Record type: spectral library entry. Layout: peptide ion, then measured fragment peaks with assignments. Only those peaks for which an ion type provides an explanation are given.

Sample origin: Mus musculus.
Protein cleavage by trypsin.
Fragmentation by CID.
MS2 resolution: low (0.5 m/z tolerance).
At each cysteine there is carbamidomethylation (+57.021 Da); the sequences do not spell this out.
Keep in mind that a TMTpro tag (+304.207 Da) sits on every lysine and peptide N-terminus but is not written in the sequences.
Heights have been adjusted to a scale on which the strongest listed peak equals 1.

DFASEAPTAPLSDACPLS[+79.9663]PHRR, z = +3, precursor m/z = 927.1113
(420.34 0.151) [b1] (451.17 0.131) [y3-NH3] (538.50 1.000) [y9-H3PO4++] (565.43 0.212) [y4] (587.31 0.161) [y9++] (639.28 0.114) [y11-H3PO4++]
(688.78 0.155) [y11++] (829.32 0.160) [y14++] (845.32 0.373) [y6] (846.43 0.119) [y6 isotope] (854.34 0.396) [b5] (855.46 0.211) [b5 isotope]
(869.30 0.178) [b21+++] (907.48 0.205) [b6-H2O] (958.98 0.116) [b16-H2O++] (1022.52 0.184) [b7] (1131.74 0.430) [y21-H3PO4++] (1194.43 0.171) [b9]
(1254.21 0.185) [b21-H3PO4++] (1606.69 0.202) [b13] (1607.79 0.130) [b13 isotope]
Certainty: 0.98